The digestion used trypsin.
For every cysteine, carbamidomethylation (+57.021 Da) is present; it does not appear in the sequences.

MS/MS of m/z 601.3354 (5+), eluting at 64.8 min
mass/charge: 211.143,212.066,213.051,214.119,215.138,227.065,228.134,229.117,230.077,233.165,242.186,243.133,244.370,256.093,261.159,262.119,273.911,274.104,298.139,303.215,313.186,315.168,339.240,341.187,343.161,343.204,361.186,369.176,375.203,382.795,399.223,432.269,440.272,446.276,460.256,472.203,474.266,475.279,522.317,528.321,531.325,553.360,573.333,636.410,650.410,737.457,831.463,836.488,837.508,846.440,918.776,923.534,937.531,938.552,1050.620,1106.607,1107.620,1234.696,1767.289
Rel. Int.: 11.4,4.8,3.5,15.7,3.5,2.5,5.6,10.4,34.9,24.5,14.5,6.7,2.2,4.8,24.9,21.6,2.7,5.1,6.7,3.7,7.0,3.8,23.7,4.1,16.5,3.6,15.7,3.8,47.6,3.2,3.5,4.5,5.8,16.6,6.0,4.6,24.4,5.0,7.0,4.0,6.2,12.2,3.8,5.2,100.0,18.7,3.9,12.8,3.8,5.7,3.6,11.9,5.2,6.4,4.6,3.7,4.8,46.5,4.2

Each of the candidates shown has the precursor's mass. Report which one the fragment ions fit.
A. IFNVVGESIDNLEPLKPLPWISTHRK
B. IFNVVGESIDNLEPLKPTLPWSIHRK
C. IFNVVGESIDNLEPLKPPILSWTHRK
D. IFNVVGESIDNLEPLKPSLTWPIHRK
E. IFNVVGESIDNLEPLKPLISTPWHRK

Candidate D: IFNVVGESIDNLEPLKPSLTWPIHRK. Matched b and y ions: 8 for A, 10 for B, 9 for C, 14 for D and 8 for E.

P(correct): 99%
Peaks accounted for:
ion	m/z
internal PL	211.143
internal NV	214.119
internal LT	215.138
internal NL	228.134
internal ID	229.117
internal DN	230.077
a_2+	233.165
internal LK	242.186
internal LE	243.133
internal GES-H2O	256.093
b_2+	261.159
internal FN	262.119
internal GES	274.104
y_2+	303.215
y_7+++	313.186
internal PLK	339.240
internal IDN	343.161
internal FNV	361.186
b_3+	375.203
internal PSLT	399.223
y_3+	440.272
a_4+	446.276
internal FNVV	460.256
internal DNLE	472.203
b_4+	474.266
y_4+	553.360
b_5+	573.333
internal PLKPSL	636.410
y_5+	650.410
y_6+	836.488
b_8+	846.440
y_7+	937.531
y_8+	1050.620
y_10+	1234.696